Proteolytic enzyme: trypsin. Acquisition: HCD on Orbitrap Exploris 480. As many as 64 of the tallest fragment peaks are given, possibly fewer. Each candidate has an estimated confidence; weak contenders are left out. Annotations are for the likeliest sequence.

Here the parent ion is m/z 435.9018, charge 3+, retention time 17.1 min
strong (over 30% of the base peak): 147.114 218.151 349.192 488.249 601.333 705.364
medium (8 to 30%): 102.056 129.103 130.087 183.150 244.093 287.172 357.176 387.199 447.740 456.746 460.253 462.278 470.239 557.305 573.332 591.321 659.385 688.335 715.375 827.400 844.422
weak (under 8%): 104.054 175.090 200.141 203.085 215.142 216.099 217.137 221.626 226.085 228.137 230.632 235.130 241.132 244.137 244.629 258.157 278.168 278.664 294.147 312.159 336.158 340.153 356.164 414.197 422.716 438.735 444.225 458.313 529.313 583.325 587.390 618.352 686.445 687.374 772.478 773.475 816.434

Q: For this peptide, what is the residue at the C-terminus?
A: Lysine, i.e. K.

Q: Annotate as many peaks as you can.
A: y(1) (147.114), y(2) (218.151), y(3) (349.192), y(4) (462.278), y(5) (591.321), y(6) (705.364), y(8)++ (460.253), b(2) (258.157), b(3) (387.199), b(4) (488.249), b(4)++ (244.629), b(5) (601.333), b(6) (715.375), b(7) (844.422), b(7)++ (422.716), y(1)-H2O (129.103), y(1)-NH3 (130.087), y(2)-H2O (200.141), y(6)-NH3 (688.335), b(2)-NH3 (241.132), b(4)-H2O (470.239), b(5)-H2O (583.325), b(7)-NH3 (827.400), b(7)-NH3++ (414.197), int(MA-CO) (175.090), int(MA) (203.085), int(TL) (215.142), int(NE-CO) (216.099), int(NE-H2O) (226.085), int(LN) (228.137), int(NE) (244.093), int(LNE) (357.176), imm. E (102.056), imm. M (104.054)

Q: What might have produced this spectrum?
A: TRETLNEIMAK
Confidence: near certain
Other possibilities: none

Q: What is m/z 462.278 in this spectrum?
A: It is y(4) at m/z 462.278: the last 4 residues (IMAK), charge 1+.

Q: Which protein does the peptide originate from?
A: ATP-dependent Clp protease proteolytic subunit (clpP, A0A4P6HPQ5, Solidesulfovibrio carbinolicus), residues 146 to 156.

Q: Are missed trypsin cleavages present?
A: Count: 1. Location: after R2.

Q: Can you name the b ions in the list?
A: b2, b3, b4, b5, b6 and b7.